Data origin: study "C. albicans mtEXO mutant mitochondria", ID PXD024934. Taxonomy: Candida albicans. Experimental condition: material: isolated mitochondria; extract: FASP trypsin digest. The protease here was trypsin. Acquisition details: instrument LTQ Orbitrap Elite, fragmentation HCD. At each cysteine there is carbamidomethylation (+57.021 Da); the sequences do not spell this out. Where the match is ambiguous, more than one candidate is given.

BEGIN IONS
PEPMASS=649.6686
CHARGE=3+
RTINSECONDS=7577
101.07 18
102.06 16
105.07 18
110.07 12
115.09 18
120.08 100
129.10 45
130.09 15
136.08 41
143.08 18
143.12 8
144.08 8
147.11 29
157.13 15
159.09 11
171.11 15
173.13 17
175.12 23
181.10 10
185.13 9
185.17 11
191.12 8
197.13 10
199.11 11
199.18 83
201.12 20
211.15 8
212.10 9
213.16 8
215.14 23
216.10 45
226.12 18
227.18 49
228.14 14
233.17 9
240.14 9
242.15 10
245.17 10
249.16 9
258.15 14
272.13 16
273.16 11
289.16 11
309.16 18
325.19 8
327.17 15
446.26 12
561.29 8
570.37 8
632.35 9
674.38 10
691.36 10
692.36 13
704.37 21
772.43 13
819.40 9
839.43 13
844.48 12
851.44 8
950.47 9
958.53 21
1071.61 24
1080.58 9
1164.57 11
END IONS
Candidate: ELTPQTLPTDFPLMSEK, probable
Formula: C87H139N19O29S
Theoretical neutral mass: 1945.9707 Da
Precursor error: +6.8 ppm
Matched intensity: 30%
Bonds covered: 4 of 16
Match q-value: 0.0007
Source protein: Fesur1p (FESUR1, Q5ADP7)
Measured neutral mass: 1945.984 Da
Order taken from the database: E1-L7, P8-D10, P12-E16
Interpreted peaks: y1 at 147.11 | y6 at 704.37 | y7 at 851.44 | y10 at 1164.57 | y1-H2O at 129.10 | y1-NH3 at 130.09 | y2-H2O at 258.15 | a1 at 102.06 | a2 at 215.14 | internal TPQ-H2O at 309.16 | internal TPQ at 327.17 | immonium Q at 101.07 | immonium F at 120.08